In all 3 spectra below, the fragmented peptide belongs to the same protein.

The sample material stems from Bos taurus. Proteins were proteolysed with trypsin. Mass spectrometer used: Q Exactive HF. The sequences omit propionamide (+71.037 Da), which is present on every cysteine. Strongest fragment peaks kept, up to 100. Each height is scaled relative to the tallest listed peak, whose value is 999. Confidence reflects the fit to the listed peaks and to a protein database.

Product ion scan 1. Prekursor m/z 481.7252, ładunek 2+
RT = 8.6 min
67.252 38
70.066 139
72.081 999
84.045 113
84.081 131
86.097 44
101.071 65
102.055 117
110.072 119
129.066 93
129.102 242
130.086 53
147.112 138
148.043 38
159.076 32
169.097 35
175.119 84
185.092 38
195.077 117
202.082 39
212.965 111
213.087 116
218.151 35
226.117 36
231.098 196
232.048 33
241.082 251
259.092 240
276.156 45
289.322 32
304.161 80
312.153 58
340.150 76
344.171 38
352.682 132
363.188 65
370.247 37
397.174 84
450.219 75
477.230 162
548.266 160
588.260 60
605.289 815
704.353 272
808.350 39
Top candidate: EEVGANSEK
Est. probability: 0.99
Interpreted peaks: 147.112 -> y1, 276.156 -> y2, 363.188 -> y3, 477.230 -> y4, 548.266 -> y5, 605.289 -> y6, 704.353 -> y7, 352.682 -> y7++, 259.092 -> b2, 129.102 -> y1-H2O, 130.086 -> y1-NH3, 588.260 -> y6-NH3, 344.171 -> y7-NH3++, 241.082 -> b2-H2O, 340.150 -> b3-H2O, 397.174 -> b4-H2O, 102.055 -> a1, 231.098 -> a2, 101.071 -> internal-GA-CO, 129.066 -> internal-GA, 202.082 -> internal-NS, 72.081 -> imm. V, 84.045 -> imm. E-H2O, 84.081 -> imm. K-NH3

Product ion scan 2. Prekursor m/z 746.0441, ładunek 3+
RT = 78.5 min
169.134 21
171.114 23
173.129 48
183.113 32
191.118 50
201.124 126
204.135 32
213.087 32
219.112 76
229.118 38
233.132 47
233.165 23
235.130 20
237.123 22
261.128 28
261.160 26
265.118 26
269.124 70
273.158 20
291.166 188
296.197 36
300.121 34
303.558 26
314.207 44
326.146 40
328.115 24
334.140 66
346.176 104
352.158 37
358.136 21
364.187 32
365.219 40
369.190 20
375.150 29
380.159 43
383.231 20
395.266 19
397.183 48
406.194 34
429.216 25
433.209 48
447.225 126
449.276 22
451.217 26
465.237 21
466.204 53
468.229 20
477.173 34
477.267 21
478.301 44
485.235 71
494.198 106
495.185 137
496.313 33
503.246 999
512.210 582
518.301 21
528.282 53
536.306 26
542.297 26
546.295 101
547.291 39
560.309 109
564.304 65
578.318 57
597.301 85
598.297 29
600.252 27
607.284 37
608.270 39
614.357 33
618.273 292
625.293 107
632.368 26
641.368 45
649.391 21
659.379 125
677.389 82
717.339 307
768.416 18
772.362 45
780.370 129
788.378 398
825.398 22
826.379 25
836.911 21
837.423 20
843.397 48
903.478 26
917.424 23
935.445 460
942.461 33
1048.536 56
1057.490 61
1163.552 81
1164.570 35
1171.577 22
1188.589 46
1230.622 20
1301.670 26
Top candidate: VTYSLLPGNGADIFAVDPDSGK
Est. probability: 0.99
Interpreted peaks: 204.135 -> y2, 291.166 -> y3, 406.194 -> y4, 503.246 -> y5, 618.273 -> y6, 717.339 -> y7, 788.378 -> y8, 935.445 -> y9, 468.229 -> y9++, 1048.536 -> y10, 1163.552 -> y11, 780.370 -> y16++, 836.911 -> y17++, 201.124 -> b2, 364.187 -> b3, 451.217 -> b4, 564.304 -> b5, 677.389 -> b6, 1188.589 -> b12, 1301.670 -> b13, 273.158 -> y3-H2O, 485.235 -> y5-H2O, 183.113 -> b2-H2O, 346.176 -> b3-H2O, 433.209 -> b4-H2O, 546.295 -> b5-H2O, 659.379 -> b6-H2O, 1171.577 -> b12-NH3, 173.129 -> a2, 536.306 -> a5, 649.391 -> a6, 171.114 -> internal-AV, 191.118 -> internal-FA-CO, 213.087 -> internal-DP, 219.112 -> internal-FA, 229.118 -> internal-DI, 233.165 -> internal-IF-CO, 237.123 -> internal-TY-CO, 261.160 -> internal-IF, 265.118 -> internal-TY, 269.124 -> internal-PGN, 296.197 -> internal-SLL-H2O, 300.121 -> internal-PDS, 314.207 -> internal-SLL, 326.146 -> internal-PGNG, 328.115 -> internal-DPD, 358.136 -> internal-NGAD, 397.183 -> internal-PGNGA, 447.225 -> internal-ADIF, 465.237 -> internal-TYSL, 477.267 -> internal-YSLL, 512.210 -> internal-PGNGAD

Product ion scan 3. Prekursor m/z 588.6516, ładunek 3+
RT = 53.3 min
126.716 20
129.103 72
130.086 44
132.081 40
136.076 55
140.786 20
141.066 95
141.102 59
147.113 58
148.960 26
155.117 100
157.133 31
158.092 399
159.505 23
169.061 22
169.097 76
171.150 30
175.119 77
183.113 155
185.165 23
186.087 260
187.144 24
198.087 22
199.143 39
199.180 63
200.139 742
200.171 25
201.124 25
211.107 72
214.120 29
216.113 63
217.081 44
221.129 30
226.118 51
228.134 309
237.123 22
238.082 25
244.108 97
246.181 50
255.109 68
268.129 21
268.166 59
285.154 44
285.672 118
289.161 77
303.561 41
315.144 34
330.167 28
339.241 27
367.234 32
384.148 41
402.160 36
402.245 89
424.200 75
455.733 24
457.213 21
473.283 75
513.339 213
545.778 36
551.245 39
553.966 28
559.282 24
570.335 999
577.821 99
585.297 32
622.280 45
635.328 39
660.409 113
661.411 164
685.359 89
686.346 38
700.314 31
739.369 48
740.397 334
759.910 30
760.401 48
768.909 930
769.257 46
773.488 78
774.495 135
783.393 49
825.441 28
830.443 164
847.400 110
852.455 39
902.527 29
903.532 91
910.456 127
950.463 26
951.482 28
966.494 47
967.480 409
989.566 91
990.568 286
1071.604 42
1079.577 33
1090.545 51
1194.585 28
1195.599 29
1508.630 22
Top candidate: NLGPLDREAIDPALGGR
Est. probability: 0.99
Interpreted peaks: 175.119 -> y1, 289.161 -> y3, 402.245 -> y4, 473.283 -> y5, 570.335 -> y6, 285.672 -> y6++, 685.359 -> y7, 577.821 -> y11++, 635.328 -> y12++, 740.397 -> y14++, 768.909 -> y15++, 825.441 -> y16++, 228.134 -> b2, 285.154 -> b3, 966.494 -> b9, 1079.577 -> b10, 158.092 -> y1-NH3, 852.455 -> y9-NH3, 759.910 -> y15-H2O++, 760.401 -> y15-NH3++, 211.107 -> b2-NH3, 268.129 -> b3-NH3, 200.139 -> a2, 141.102 -> internal-PA-CO, 169.097 -> internal-PA, 268.166 -> internal-LGP
Likely interfering peptide: NASELFPAVVK (2+, m/z 587.83): 147.113 -> y1, 186.087 -> b2, 246.181 -> y2, 402.160 -> b4, 513.339 -> y5, 660.409 -> y6, 773.488 -> y7, 902.527 -> y8, 989.566 -> y9

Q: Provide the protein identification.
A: Cadherin related family member 2 (CDHR2, A0ABI0NJ88).

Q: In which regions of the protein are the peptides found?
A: VTYSLLPGNGADIFAVDPDSGK (596-617), NLGPLDREAIDPALGGR (724-740), EEVGANSEK (1138-1146).

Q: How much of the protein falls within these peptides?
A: 48 of 1388 residues covered (3%).